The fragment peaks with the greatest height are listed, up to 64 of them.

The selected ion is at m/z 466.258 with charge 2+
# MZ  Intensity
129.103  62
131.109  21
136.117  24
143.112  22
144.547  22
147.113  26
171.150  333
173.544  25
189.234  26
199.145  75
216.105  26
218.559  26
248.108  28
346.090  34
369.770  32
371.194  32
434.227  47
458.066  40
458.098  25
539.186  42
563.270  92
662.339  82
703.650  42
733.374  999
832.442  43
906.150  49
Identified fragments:
147.113  y1 +K
434.227  y4 +ASE
563.270  y5 +E
662.339  y6 +V
733.374  y7 +A
832.442  y8 +V
199.145  b2 +VV
129.103  y1-H2O
171.150  a2
371.194  int. AVEA
Putative peptide: VVAVEASEK [99%]
Molecular formula: C40H70N10O15
Calculated monoisotopic mass: 930.5022 Da
Share of listed intensity explained: 79%
Bonds covered: 6 of 8

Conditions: Origin (species): Arabidopsis thaliana. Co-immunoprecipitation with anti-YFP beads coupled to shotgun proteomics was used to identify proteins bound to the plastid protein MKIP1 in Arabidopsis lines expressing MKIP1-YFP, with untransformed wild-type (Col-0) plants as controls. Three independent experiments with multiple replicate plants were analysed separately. Soluble leaf proteins immunoprecipitated with anti-YFP µMACS beads; TCA precipitation, microwave trypsin digestion, optional Phoenix cleanup; nanoAcquity C18 90-min gradient, Q Exactive DDA top12 HCD; MaxQuant. Experimental condition: strain: Col-0; extract: anti-YFP co-immunoprecipitate. enzyme=trypsin. The mass spectrometer was Q Exactive. The peak lists were processed by MaxQuant, which moves fragments of known charge to their 1+ m/z.